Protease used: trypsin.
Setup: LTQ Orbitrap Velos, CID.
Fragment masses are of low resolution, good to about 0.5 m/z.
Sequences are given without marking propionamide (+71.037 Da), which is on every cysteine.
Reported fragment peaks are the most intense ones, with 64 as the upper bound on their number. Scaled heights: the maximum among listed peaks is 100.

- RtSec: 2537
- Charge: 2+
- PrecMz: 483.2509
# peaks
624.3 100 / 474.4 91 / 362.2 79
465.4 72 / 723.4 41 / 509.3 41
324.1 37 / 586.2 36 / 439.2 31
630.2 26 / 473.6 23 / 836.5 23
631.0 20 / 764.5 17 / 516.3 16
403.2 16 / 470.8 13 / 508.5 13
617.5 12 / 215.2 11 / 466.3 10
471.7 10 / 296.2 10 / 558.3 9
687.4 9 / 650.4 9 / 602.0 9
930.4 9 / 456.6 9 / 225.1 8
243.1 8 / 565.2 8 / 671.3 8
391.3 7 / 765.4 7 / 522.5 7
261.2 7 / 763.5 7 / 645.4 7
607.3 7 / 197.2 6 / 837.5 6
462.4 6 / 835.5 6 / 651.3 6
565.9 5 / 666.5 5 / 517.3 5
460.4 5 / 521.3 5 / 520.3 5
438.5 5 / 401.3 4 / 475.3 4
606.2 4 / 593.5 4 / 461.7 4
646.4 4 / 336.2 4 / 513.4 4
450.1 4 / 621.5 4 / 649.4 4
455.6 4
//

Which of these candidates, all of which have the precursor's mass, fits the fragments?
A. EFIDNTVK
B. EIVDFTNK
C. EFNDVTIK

B = EIVDFTNK.

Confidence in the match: confident
Peak annotations: [(215.2, "a2"), (225.1, "b2-H2O"), (261.2, "y2"), (324.1, "b3-H2O"), (362.2, "y3"), (439.2, "b4-H2O"), (474.4, "precursor-H2O 2+"), (509.3, "y4"), (586.2, "b5-H2O"), (606.2, "y5-H2O"), (607.3, "y5-NH3"), (624.3, "y5"), (687.4, "b6-H2O"), (723.4, "y6"), (836.5, "y7"), (837.5, "y7 iso1")]